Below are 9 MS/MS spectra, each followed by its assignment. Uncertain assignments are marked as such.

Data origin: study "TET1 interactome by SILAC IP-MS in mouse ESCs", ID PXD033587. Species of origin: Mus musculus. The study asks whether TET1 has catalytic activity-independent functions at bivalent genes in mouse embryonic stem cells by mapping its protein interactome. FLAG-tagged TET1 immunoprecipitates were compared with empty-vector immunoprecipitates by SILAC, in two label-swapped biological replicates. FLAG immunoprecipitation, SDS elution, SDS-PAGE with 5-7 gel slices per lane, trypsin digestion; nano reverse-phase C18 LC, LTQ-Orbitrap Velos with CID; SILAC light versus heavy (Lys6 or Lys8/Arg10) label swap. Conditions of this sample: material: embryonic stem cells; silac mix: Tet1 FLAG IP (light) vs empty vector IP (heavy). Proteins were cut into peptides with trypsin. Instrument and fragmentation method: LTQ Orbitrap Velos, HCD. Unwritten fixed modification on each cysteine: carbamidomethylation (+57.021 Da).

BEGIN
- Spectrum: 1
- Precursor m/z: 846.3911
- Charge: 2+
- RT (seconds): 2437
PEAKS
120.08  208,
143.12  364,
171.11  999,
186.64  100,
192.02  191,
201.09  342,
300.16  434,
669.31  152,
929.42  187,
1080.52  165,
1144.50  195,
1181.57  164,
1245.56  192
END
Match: VAEFTTNLM[+15.9949]EEEEK[+6.0201] - 0.90
Monoisotopic mass: 1690.7703 Da | Share of listed intensity explained: 92% | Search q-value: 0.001 | From protein: Myosin-9 (Myh9, Q8VDD5)
Identified fragments: 171.11 [b2]; 300.16 [b3]; 143.12 [a2]; 201.09 [int(AE)]; 120.08 [imm(F)]; 1144.50 [y9]; 1245.56 [y10]; 929.42 [y7]; 1080.52 [y9-CH4SO]; 1181.57 [y10-CH4SO]; 669.31 [y5]

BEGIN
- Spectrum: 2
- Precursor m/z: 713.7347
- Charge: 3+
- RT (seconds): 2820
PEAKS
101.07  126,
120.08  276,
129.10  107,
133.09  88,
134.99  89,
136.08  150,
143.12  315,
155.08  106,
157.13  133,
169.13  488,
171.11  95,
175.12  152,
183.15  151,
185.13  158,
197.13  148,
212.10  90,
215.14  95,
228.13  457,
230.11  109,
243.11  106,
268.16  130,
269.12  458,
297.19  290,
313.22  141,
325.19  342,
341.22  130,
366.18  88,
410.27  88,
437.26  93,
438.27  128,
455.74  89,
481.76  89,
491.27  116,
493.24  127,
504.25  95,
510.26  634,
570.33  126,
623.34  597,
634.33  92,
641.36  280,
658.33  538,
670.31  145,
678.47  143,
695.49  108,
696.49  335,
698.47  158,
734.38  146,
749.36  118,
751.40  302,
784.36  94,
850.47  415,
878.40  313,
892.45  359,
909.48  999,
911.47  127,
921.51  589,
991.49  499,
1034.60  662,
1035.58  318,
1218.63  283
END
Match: LGGLTQAPGNPVLAVQINQDK[+6.0201] - 0.99
Monoisotopic mass: 2138.1791 Da | Share of listed intensity explained: 60% | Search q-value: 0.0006 | From protein: Splicing factor U2AF 65 kDa subunit (U2af2, P26369)
Identified fragments: 909.48 [b10]; 1034.60 [y9]; 510.26 [y4]; 623.34 [y5]; 921.51 [y8]; 169.13 [int(PV-CO)]; 269.12 [int(PGN)]; 228.13 [b3]; 850.47 [y7]; 892.45 [b10-NH3]; 143.12 [a2]; 751.40 [y6]; 641.36 [b7]; 185.13 [int(LA)]; 197.13 [int(PV)]; 734.38 [y6-NH3]; 313.22 [a4]; 157.13 [int(LA-CO)]; 341.22 [b4]; 268.16 [y2]; 493.24 [y4-NH3]; 570.33 [b6]; 101.07 [imm(Q)]; 230.11 [int(TQ)]; 155.08 [int(PG)]; 243.11 [int(NQ)]; 171.11 [b2]; 215.14 [int(LT)]; 212.10 [int(NP)]

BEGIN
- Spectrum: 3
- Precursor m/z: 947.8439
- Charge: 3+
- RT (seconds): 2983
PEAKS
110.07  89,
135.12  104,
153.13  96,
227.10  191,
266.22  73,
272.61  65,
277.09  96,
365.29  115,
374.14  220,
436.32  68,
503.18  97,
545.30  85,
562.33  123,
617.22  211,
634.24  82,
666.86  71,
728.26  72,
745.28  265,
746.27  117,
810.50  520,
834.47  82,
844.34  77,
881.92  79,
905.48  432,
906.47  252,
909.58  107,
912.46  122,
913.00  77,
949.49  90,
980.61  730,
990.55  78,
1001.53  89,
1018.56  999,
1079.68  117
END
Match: K[+6.0201]GEQINSAALPEM[+15.9949]ENQVAVSSLSAVIK[+6.0201] - 0.90
Monoisotopic mass: 2840.4992 Da | Share of listed intensity explained: 78% | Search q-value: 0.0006 | From protein: DNA mismatch repair protein Msh2 (Msh2, P43247)
Identified fragments: 1018.56 [b10]; 980.61 [y10]; 810.50 [y8]; 905.48 [b9]; 745.28 [int(PEM[+15.9949]ENQ)]; 374.14 [int(PEM[+15.9949])]; 617.22 [int(PEM[+15.9949]EN)]; 227.10 [int(PE)]; 562.33 [b5]; 1079.68 [y11]; 365.29 [y3]; 909.58 [y9]; 135.12 [y1-H2O]; 153.13 [y1]; 277.09 [int(EM[+15.9949])]; 1001.53 [b10-NH3]; 545.30 [b5-NH3]; 881.92 [b16²⁺]; 266.22 [y2]; 436.32 [y4]

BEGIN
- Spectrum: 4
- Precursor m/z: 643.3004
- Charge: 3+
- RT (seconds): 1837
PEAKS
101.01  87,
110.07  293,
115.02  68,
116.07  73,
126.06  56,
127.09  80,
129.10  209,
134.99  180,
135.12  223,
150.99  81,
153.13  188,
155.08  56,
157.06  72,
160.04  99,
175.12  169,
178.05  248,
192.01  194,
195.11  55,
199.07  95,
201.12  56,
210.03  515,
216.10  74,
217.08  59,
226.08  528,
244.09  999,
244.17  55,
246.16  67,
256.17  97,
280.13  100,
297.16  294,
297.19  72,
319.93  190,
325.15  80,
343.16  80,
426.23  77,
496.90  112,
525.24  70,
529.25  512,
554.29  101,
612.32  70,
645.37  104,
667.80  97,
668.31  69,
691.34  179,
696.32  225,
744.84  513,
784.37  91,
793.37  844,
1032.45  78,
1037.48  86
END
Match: ENVPPGPEACSVHQEGSK[+6.0201] - 0.99
Monoisotopic mass: 1926.8837 Da | Share of listed intensity explained: 60% | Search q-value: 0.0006 | From protein: LIM domain and actin-binding protein 1 (Lima1, Q9ERG0)
Identified fragments: 244.09 [b2]; 793.37 [y15²⁺]; 226.08 [b2-H2O]; 744.84 [y14²⁺]; 529.25 [y15³⁺]; 110.07 [imm(H)]; 696.32 [y13²⁺]; 135.12 [y1-H2O]; 153.13 [y1]; 691.34 [b7]; 554.29 [y5]; 667.80 [y12²⁺]; 784.37 [y15-H2O²⁺]; 1037.48 [y9]; 343.16 [b3]; 127.09 [int(PG-CO)]; 325.15 [b3-H2O]; 426.23 [y4]; 216.10 [a2]; 297.19 [y3]; 155.08 [int(PG)]; 195.11 [int(PP)]

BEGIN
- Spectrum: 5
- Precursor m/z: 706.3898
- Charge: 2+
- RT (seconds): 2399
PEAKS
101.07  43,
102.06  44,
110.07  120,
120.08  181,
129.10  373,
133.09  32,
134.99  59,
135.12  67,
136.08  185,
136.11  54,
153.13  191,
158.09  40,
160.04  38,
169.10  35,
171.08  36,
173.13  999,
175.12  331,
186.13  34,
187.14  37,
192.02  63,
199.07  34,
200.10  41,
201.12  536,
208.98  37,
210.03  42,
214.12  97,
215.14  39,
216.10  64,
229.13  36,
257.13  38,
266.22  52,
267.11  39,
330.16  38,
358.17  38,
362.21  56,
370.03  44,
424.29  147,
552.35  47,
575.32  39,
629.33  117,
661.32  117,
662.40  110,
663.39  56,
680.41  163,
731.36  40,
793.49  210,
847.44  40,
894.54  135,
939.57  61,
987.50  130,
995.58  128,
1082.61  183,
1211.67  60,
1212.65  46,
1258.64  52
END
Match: SLESTTLQQSALK[+6.0201] - 0.99
Monoisotopic mass: 1410.7662 Da | Share of listed intensity explained: 57% | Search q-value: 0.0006 | From protein: Probable helicase senataxin (Setx, A2AKX3)
Identified fragments: 173.13 [a2]; 201.12 [b2]; 793.49 [y7]; 153.13 [y1]; 1082.61 [y10]; 680.41 [y6]; 424.29 [y4]; 894.54 [y8]; 995.58 [y9]; 662.40 [y6-H2O]; 135.12 [y1-H2O]; 216.10 [int(QS)]; 1211.67 [y11]; 663.39 [y6-NH3]; 136.11 [y1-NH3]; 266.22 [y2]; 552.35 [y5]; 102.06 [imm(E)]; 101.07 [imm(Q)]; 215.14 [int(TL)]; 330.16 [b3]; 257.13 [int(QQ)]; 187.14 [int(TL-CO)]; 229.13 [int(QQ-CO)]

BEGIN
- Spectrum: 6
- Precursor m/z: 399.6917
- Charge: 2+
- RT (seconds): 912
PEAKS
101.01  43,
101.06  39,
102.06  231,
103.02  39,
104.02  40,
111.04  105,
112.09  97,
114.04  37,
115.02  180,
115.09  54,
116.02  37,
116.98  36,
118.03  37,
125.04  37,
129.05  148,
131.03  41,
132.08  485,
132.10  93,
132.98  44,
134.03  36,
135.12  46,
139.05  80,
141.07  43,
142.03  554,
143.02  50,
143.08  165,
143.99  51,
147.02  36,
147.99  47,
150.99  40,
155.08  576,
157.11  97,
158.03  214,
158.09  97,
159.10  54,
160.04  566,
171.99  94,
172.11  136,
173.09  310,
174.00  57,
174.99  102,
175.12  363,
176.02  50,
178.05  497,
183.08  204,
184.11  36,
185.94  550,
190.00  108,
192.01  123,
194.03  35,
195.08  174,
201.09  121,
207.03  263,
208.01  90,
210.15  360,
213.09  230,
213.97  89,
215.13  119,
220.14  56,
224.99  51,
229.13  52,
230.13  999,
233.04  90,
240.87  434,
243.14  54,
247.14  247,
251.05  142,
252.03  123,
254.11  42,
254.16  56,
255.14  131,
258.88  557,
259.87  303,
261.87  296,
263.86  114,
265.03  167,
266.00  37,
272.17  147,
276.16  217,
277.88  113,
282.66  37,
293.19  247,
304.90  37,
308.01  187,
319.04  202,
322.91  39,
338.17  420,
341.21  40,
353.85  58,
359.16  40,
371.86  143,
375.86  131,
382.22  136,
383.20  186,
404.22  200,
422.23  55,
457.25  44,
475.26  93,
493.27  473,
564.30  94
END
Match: unknown

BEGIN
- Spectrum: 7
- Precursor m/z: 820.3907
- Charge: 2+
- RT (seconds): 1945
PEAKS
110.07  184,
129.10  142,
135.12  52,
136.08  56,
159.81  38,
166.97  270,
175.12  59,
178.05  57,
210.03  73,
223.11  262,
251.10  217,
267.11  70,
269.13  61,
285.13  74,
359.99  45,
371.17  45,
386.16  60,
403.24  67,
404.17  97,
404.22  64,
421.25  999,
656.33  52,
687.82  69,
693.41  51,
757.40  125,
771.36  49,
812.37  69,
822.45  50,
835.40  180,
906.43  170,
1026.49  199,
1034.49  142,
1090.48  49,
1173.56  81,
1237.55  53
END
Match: SYLGGGAGAAGGGGADPGNK[+6.0201] - 0.90
Monoisotopic mass: 1638.7693 Da | Share of listed intensity explained: 52% | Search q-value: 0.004 | From protein: Transcriptional repressor protein YY1 (Yy1, Q00899)
Identified fragments: 421.25 [y4]; 223.11 [a2]; 251.10 [b2]; 835.40 [y10]; 906.43 [y11]; 1034.49 [y13]; 403.24 [y4-H2O]; 404.22 [y4-NH3]; 269.13 [int(PGN)]; 136.08 [imm(Y)]; 135.12 [y1-H2O]

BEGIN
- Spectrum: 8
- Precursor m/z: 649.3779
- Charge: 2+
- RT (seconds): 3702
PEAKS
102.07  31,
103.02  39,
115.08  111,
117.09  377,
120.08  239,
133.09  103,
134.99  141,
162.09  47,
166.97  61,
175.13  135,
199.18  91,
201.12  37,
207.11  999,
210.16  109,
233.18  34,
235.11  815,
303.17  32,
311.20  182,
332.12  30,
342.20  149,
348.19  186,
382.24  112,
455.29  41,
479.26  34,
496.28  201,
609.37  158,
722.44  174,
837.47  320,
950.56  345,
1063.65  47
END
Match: SFLLDLLNATGK[+6.0201] - 0.99
Monoisotopic mass: 1296.7385 Da | Share of listed intensity explained: 73% | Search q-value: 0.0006
Identified fragments: 207.11 [a2]; 235.11 [b2]; 950.56 [y9]; 837.47 [y8]; 120.08 [imm(F)]; 496.28 [y5]; 348.19 [b3]; 311.20 [y3]; 609.37 [y6]; 342.20 [int(LLD)]; 382.24 [y4]; 210.16 [y2]; 1063.65 [y10]; 455.29 [int(LLDL)]; 479.26 [y5-NH3]

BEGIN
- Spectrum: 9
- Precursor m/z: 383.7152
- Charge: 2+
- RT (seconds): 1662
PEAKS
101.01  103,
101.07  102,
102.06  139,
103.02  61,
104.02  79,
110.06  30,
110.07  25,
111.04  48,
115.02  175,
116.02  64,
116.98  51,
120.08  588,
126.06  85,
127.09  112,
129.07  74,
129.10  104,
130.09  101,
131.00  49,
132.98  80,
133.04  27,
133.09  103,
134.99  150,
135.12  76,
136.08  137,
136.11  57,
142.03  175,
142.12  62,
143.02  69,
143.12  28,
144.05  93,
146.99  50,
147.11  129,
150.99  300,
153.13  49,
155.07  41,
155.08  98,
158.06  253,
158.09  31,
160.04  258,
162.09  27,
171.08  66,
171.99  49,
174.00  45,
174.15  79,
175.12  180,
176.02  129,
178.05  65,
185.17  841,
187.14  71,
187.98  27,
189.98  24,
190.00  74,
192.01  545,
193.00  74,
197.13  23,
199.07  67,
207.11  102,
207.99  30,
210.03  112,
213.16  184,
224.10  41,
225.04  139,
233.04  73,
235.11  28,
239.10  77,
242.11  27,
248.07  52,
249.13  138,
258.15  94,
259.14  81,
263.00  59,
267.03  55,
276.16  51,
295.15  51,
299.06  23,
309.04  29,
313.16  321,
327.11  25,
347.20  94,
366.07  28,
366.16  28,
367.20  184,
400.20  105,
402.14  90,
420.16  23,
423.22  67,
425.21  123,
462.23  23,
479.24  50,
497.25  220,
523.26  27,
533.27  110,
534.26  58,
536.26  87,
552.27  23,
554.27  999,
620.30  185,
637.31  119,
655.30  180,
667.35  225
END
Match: VLGPSCK[+6.0201] - 0.99
Monoisotopic mass: 765.4150 Da | Share of listed intensity explained: 31% | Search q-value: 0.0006 | From protein: Gamma-adducin (Add3, Q9QYB5)
Identified fragments: 554.27 [y5]; 185.17 [a2]; 313.16 [y2]; 667.35 [y6]; 497.25 [y4]; 213.16 [b2]; 249.13 [y4²⁺]; 400.20 [y3]; 402.14 [int(GPSC)]; 536.26 [y5-H2O]; 135.12 [y1-H2O]; 136.11 [y1-NH3]; 295.15 [y2-H2O]; 479.24 [y4-H2O]; 153.13 [y1]; 224.10 [int(GPS-H2O)]; 133.04 [imm(C(cam))]; 242.11 [int(GPS)]